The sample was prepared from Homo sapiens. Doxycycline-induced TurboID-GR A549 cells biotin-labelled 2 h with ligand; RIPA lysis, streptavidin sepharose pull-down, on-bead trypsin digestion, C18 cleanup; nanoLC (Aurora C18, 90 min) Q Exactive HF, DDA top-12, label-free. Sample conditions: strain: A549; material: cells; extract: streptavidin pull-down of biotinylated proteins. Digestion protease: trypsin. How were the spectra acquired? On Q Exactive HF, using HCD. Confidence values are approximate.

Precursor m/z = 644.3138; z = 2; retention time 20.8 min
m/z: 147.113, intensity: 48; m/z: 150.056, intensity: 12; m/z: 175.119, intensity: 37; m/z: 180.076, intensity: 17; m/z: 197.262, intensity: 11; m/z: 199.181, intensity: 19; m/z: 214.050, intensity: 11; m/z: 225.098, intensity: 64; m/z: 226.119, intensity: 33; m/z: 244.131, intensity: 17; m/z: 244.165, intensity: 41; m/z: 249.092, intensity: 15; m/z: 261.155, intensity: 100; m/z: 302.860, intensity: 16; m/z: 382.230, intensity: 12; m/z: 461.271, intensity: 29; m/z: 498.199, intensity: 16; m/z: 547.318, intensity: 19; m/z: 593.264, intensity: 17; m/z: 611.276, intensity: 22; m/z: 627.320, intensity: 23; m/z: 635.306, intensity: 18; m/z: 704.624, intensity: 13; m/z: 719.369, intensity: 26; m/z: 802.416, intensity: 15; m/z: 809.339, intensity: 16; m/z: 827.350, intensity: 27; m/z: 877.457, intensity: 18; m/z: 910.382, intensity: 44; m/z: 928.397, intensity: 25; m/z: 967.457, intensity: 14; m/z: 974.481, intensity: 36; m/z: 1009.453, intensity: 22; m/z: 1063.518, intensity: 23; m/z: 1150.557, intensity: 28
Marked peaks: {"147.11": "y1", "225.10": "b2", "244.13": "y2-NH3", "261.16": "y2", "461.27": "y4", "593.26": "b6-H2O", "611.28": "b6", "635.31": "p-H2O++", "809.34": "b8-H2O", "827.35": "b8", "877.46": "y8", "910.38": "b9-H2O", "928.40": "b9", "1009.45": "b10-H2O", "1063.52": "y10", "1150.56": "y11"}
Suggested sequence: HSDASLTDTVNK (high, 99%)
PTMs: none
Chemical formula: C52H86N16O22
Mass error: +2.2 ppm
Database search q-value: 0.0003
Residues whose order the peaks leave open: D3-A4, S5-L6, T7-D8